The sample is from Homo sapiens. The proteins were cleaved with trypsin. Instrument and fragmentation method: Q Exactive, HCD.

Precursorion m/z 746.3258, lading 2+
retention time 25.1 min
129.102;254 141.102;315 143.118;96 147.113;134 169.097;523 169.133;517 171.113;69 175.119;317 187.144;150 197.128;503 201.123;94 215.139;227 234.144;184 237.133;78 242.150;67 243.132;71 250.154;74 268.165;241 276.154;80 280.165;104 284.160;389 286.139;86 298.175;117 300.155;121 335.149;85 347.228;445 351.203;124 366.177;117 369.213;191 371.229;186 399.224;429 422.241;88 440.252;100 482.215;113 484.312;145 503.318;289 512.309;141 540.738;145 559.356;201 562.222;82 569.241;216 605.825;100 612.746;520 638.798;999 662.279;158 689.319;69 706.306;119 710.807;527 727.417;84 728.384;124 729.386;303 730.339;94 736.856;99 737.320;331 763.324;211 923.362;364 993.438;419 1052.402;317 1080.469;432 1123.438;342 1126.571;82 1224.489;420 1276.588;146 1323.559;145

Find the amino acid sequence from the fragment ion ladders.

The precursor is at m/z 746.3258, its charge is 2+, and its neutral mass is 1490.637 Da.

y ions in order from the C-terminus, measured from water plus a proton (19.018):
y1 175.119: +156.101 = R
y2 335.149: +160.030 = C(+57.02)
y3 482.215: +147.066 = F
y4 569.241: +87.026 = S
y5 706.306: +137.065 = H
y6 763.324: +57.018 = G
y7 923.362: +160.038 = C(+57.02)
y8 1052.402: +129.040 = E
y9 1123.438: +71.036 = A
y10 1224.489: +101.051 = T
y11 1323.559: +99.070 = V
From the last y ion to the whole peptide (MH+): 168.09 = a gap that could be A + P

b series, read from the N-terminus, starting from a proton (1.007):
b2 169.097: +168.090 = a gap that could be A + P
b3 268.165: +99.068 = V
b4 369.213: +101.048 = T
b5 440.252: +71.039 = A

Result: <gap 168.090>VTAEC[Carbamidomethyl]GHSFC[Carbamidomethyl]R, incomplete where a mass is shown.

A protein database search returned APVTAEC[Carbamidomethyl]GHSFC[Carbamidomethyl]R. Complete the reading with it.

AP weighs 168.090, for the gap of 168.090.
Calculated mass 1490.639 Da; observed 1490.637 Da.

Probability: 99%
Interpreted peaks: 710.807 (y12++), 169.097 (b2), 612.746 (y10++), 169.133 (int PV-CO), 197.128 (int PV), 1224.489 (y10), 923.362 (y7), 1123.438 (y9), 737.320 (precursor-H2O++), 1052.402 (y8), 175.119 (y1), 141.102 (a2), 268.165 (b3), 569.241 (y4), 763.324 (y6), 369.213 (b4), 662.279 (y11++), 1323.559 (y11), 351.203 (b4-H2O), 706.306 (y5), 298.175 (int PVT), 482.215 (y3), 280.165 (int PVT-H2O), 440.252 (b5), 201.123 (int VT), 422.241 (b5-H2O), 335.149 (y2), 562.222 (y9++), 250.154 (b3-H2O)